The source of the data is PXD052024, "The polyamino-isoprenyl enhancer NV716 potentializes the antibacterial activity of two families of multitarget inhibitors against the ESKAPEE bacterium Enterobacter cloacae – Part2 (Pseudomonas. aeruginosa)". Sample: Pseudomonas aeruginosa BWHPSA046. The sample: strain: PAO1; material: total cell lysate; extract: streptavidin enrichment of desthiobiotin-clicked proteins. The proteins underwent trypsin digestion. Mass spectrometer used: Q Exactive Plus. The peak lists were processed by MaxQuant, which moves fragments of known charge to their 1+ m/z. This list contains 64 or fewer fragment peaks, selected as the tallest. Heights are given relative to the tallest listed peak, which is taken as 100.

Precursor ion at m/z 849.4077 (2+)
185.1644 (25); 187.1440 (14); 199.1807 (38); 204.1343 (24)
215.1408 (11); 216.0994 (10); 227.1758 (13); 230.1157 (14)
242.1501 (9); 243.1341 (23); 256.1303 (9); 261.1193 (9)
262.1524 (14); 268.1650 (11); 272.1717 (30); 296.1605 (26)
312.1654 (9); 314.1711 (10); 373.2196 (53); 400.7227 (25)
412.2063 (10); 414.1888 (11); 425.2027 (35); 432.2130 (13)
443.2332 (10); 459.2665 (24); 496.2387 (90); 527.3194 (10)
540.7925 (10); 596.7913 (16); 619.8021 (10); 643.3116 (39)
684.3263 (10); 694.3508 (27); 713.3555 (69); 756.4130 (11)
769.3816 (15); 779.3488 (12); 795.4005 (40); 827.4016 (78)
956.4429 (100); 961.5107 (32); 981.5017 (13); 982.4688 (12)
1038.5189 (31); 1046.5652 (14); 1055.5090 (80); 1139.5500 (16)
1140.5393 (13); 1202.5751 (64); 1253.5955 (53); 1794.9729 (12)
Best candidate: [Gln->pyro-Glu]-QALEAFVENPQDPTR
Conf.: 0.99
Calculated monoisotopic mass: 1696.8057 Da | Measured neutral mass: 1696.801 Da | Residues whose order the peaks leave open: Q1-L3, P10-D12, P13-R15
Fragment assignments:
m/z 215.1408: internal LE-CO
m/z 243.1341: internal LE
m/z 268.1650: a3
m/z 296.1605: b3
m/z 314.1711: internal ALE
m/z 373.2196: y3
m/z 425.2027: b4
m/z 496.2387: b5
m/z 643.3116: b6
m/z 713.3555: y6
m/z 827.4016: y7
m/z 956.4429: y8
m/z 1055.5090: y9
m/z 1202.5751: y10